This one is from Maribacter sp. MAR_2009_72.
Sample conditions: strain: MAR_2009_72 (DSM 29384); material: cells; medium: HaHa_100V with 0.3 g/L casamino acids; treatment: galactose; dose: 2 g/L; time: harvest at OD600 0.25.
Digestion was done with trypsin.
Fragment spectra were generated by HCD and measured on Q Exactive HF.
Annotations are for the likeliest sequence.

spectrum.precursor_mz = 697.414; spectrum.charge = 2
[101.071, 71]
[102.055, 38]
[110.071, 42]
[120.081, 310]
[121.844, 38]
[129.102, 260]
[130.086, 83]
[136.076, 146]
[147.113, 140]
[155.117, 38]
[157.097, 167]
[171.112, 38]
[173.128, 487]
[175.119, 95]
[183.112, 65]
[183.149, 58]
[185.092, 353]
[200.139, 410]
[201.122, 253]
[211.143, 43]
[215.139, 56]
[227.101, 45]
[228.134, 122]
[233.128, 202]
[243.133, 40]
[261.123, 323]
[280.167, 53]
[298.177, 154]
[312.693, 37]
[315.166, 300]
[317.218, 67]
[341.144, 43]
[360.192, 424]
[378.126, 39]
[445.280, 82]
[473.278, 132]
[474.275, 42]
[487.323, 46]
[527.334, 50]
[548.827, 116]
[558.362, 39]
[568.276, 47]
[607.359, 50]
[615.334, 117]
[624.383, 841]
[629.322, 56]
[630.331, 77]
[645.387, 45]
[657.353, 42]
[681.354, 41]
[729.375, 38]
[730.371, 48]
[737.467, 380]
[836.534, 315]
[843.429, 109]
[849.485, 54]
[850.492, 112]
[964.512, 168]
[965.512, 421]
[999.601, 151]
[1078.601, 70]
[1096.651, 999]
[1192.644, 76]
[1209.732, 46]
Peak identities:
175.119,y1
527.334,y5
624.383,y6
312.693,y6²⁺
737.467,y7
836.534,y8
999.601,y9
1096.651,y10
548.827,y10²⁺
1209.732,y11
185.092,b2
298.177,b3
657.353,b6
607.359,y6-NH3
645.387,y12-NH3²⁺
280.167,b3-H2O
849.485,b8-H2O
157.097,a2
183.149,int. PI-CO
211.143,int. PI
233.128,int. PY-CO
261.123,int. PY
360.192,int. PYV
473.278,int. IPYV
136.076,immonium Y
Candidate: SPIPYVLPPGVVR
Confidence: 0.99
Modifications: none
Calculated monoisotopic mass: 1392.8129 Da
Backbone bonds with an ion: 8 of 12
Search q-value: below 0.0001